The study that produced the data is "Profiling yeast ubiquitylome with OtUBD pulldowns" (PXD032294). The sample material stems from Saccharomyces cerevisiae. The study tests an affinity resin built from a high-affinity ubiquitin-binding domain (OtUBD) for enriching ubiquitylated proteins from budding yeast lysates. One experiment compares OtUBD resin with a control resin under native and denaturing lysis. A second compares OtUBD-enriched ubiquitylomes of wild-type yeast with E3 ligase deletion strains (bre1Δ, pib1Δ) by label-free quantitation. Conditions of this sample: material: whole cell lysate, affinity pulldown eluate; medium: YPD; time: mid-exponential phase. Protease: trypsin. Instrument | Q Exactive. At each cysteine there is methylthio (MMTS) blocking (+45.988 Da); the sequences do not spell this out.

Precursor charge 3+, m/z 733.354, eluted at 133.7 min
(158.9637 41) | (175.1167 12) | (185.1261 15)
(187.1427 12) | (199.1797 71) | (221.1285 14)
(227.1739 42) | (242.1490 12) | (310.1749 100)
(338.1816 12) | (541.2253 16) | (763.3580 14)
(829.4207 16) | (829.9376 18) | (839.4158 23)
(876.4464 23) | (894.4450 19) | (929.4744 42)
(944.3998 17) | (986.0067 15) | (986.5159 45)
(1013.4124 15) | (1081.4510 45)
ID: DDYKGLALLQHDFEQDYK
How sure: very likely, 90%
Alternatives: none
Chemical formula: C99H144N24O33; Monoisotopic mass: 2197.0328 Da; Share of listed intensity explained: 39%; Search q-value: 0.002; Species: Saccharomyces cerevisiae; Observed mass: 2197.040 Da; Order taken from the database: D1-A7, L9-Q10, D12-D16, Y17-K18
Fragment annotation: int. GLA 242.1490 | y2 310.1749 | y8^2+ 541.2253 | b7 763.3580 | b8 876.4464 | y15-NH3^2+ 894.4450 | y7 944.3998 | y8 1081.4510